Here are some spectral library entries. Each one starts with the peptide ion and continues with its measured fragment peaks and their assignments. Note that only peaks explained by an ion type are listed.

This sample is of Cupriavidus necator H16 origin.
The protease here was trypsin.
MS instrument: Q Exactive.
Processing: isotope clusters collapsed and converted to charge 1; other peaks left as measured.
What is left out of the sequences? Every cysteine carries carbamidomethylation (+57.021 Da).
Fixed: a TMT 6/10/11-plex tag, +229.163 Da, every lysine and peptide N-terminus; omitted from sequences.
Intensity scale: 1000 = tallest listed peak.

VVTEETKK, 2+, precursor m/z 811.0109
(230.172, 160) "cleaved tag"
(301.245, 52) "a1+"
(329.241, 83) "b1+"
(376.278, 34) "y1+"
(428.310, 43) "b2+"
(529.357, 17) "b3+"
(658.399, 17) "b4+"
(733.531, 13) "y2+"
(787.443, 16) "b5+"
(834.584, 33) "y3+"
(963.628, 27) "y4+"
(1092.671, 12) "y5+"
(1193.718, 57) "y6+"
(1245.750, 20) "b7+"
(1292.786, 85) "y7+"
(1621.020, 1000) "prec+"
P(correct): 0.99